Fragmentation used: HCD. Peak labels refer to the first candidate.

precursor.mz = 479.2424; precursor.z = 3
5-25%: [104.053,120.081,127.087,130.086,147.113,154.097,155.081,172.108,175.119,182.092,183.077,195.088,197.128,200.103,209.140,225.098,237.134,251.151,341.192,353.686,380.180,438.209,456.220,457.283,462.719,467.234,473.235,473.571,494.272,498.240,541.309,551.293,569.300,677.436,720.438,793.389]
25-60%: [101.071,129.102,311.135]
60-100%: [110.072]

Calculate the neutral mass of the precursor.
The expression (m/z − 1.00728) × 3 evaluates to 1434.705 Da.

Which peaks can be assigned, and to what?
- immonium H, 110.072
- y1-H2O, 129.102
- b3-NH3, 311.135
- a1, 101.071
- y1, 147.113
- y1-NH3, 130.086
- y9^2, 498.240
- b2-NH3, 183.077
- y4, 456.220
- b2, 200.103
- b2-H2O, 182.092
- y8^2, 462.719
- y3, 341.192
- immonium M, 104.053
- int HL, 251.151
- y5, 569.300
- int SH, 225.098
- a2, 172.108
- prec-NH3^3, 473.571
- y4-H2O, 438.209
- int GH, 195.088
- y6^2, 353.686
- prec-H2O^3, 473.235
- y7, 793.389
- b5-H2O, 494.272

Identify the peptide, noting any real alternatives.
1. QAQLAMSHLN(+0.98)GHK: 99%

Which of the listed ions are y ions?
y1, y3, y4, y5, y6, y7, y8 and y9.

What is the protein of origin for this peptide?
Polypyrimidine tract-binding protein 1 (PTBP1, P26599), residues 412 to 424.

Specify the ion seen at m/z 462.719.
The peak at m/z 462.719 is y8^2: the last 8 residues (MSHLNGHK), charge 2+.

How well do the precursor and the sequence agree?
From the calculated m/z, 479.2419, an error of +1.1 ppm follows.